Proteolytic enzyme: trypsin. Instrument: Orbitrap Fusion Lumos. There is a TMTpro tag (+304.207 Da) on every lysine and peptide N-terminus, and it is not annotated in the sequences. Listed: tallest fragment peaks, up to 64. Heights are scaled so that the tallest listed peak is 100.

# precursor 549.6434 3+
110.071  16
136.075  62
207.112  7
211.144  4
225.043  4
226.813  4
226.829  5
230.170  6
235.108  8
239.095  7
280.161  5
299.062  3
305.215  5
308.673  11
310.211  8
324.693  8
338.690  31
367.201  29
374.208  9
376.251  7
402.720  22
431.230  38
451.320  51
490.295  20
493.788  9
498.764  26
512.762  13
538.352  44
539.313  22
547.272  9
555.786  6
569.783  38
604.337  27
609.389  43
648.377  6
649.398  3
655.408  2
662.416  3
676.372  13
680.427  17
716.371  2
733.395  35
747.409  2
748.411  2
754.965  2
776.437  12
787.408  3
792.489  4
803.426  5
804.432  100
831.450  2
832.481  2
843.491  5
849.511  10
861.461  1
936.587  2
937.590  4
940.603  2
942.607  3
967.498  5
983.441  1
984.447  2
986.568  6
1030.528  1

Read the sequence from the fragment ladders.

The neutral mass is 1645.908 Da for the 3+ precursor at m/z 549.6434.

Reading the y ions from the C-terminus, with water plus a proton (19.018) as the start:
y1 451.320: +432.302 = K(+304.21)
y2 538.352: +87.032 = S
y3 609.389: +71.037 = A
y4 680.427: +71.038 = A
y5 843.491: +163.064 = Y
Delta (MH+ - last y): 803.42 = residues not identified by this step

Beginning at a proton (1.007), read the b ions from the N-terminus:
b1 376.251: +375.244 = A with the terminal +304.21
b2 490.295: +114.044 = N
b3 676.372: +186.077 = W
b4 733.395: +57.023 = G
b5 804.432: +71.037 = A
b6 967.498: +163.066 = Y

Record: peptide ANWGAYAASK, matched; mass 1645.907 Da, calculated.

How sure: secure, 99%
What each peak is:
136.08 → Y immonium
207.11 → internal AY-CO
235.11 → internal AY
305.22 → tag ion
376.25 → b1
451.32 → y1
490.30 → b2
538.35 → y2
609.39 → y3
648.38 → a3
662.42 → y4-H2O
676.37 → b3
680.43 → y4
716.37 → b4-NH3
733.40 → b4
776.44 → a5
787.41 → b5-NH3
804.43 → b5
843.49 → y5
967.50 → b6
Further peaks fit a co-eluting peptide: YAHAGGYNPPIVVIHGNQVK (5+, m/z 549.31): b2 539.31, b4 747.41, y4 792.49, y5 849.51, y6 986.57